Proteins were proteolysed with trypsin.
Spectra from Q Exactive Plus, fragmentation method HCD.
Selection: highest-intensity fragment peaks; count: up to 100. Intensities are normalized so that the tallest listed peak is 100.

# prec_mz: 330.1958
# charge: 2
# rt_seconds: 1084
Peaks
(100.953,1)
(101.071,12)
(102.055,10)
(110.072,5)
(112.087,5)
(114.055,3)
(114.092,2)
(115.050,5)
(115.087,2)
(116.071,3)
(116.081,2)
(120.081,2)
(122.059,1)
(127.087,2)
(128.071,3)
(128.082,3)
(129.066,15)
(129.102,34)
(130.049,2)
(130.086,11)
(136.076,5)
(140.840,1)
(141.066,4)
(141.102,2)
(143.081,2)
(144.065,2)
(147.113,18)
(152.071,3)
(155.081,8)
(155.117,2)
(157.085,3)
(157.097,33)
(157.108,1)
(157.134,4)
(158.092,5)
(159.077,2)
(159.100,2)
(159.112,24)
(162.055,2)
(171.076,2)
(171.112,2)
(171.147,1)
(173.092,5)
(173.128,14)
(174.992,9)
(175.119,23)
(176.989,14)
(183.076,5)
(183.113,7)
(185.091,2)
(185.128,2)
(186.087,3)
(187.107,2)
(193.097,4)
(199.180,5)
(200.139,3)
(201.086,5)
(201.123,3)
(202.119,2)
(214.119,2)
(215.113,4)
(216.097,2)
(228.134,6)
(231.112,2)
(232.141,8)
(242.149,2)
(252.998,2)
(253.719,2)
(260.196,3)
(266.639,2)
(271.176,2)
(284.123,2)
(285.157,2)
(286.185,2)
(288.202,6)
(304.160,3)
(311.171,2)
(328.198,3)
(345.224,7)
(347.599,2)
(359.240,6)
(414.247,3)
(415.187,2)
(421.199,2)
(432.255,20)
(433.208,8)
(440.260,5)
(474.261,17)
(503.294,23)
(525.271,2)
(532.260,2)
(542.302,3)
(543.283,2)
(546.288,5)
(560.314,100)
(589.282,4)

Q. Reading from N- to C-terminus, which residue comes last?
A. Residue: arginine (R).

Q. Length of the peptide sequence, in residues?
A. Residue count: 7.

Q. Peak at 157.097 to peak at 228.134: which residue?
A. The residue mass of alanine (A) is 71.037, which matches the gap of 71.037.

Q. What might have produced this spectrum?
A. VGASLGR [near certain]

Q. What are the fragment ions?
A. 101.071 GA-CO internal, 112.087 imm R-NH3, 129.066 GA internal, 129.102 a(2), 141.066 AS-H2O internal, 157.097 b(2), 157.108 y(1)-H2O, 158.092 y(1)-NH3, 159.077 AS internal, 171.112 LG internal, 173.128 SL-CO internal, 175.119 y(1), 183.113 SL-H2O internal, 200.139 a(3), 201.123 SL internal, 215.113 y(2)-NH3, 216.097 GAS internal, 228.134 b(3), 232.141 y(2), 328.198 y(3)-NH3, 345.224 y(3), 414.247 y(4)-H2O, 432.255 y(4), 503.294 y(5), 542.302 y(6)-H2O, 543.283 y(6)-NH3, 560.314 y(6)

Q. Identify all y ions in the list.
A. y1, y2, y3, y4, y5 and y6.

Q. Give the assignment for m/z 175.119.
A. The ion y(1) gives the peak at m/z 175.119; it corresponds to the last residue (R), charge 1+.

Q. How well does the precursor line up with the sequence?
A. m/z (calc) = 330.1954; error = +1.2 ppm.